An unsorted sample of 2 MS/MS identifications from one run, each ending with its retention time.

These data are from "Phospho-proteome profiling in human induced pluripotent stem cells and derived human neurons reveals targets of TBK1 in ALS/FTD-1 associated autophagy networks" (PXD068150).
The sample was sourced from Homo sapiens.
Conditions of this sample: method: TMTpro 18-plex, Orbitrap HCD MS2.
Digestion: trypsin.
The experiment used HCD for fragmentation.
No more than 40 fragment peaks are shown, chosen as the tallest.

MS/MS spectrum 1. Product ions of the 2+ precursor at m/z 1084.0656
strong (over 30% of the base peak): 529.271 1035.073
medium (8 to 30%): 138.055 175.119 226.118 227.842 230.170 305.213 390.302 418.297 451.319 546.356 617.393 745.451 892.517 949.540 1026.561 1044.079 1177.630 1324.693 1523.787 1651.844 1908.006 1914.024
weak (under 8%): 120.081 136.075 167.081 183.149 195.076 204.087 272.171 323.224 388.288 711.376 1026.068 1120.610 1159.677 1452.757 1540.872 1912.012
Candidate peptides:
#1 (tmtpro)-IQAQFGPLAQLS(ph)PQER: 0.99
Peak labels: 120.081 = imm F | 175.119 = y1 | 226.118 = internal-PQ | 305.213 = intact tag | 390.302 = a1 | 418.297 = b1 | 529.271 = y4 | 546.356 = b2 | 617.393 = b3 | 711.376 = y6-H3PO4 | 745.451 = b4 | 892.517 = b5 | 949.540 = b6 | 1035.073 = precursor-H3PO4^2+ | 1120.610 = y10-H3PO4 | 1159.677 = b8 | 1177.630 = y11-H3PO4 | 1324.693 = y12-H3PO4 | 1452.757 = y13-H3PO4 | 1523.787 = y14-H3PO4 | 1540.872 = b12-H3PO4 | 1651.844 = y15-H3PO4
RT: 187.5 min

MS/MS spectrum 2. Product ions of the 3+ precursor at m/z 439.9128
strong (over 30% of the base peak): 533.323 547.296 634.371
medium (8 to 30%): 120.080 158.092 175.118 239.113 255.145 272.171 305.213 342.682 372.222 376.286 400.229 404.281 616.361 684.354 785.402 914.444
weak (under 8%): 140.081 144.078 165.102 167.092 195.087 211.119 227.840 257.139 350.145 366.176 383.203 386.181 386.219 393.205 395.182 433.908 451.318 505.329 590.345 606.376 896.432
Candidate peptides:
#1 (tmtpro)-VETHFQPR: 0.99
Peak labels: 120.080 = imm F | 158.092 = y1-NH3 | 175.118 = y1 | 211.119 = internal-TH-CO | 239.113 = internal-TH | 255.145 = y2-NH3 | 272.171 = y2 | 305.213 = intact tag | 342.682 = y5^2+ | 376.286 = a1 | 383.203 = y3-NH3 | 386.181 = internal-THF | 386.219 = b4^2+ | 393.205 = y6^2+ | 400.229 = y3 | 404.281 = b1 | 433.908 = precursor-H2O^3+ | 505.329 = a2 | 533.323 = b2 | 547.296 = y4 | 606.376 = a3 | 616.361 = b3-H2O | 634.371 = b3 | 684.354 = y5 | 785.402 = y6 | 896.432 = y7-H2O | 914.444 = y7
RT: 91.0 min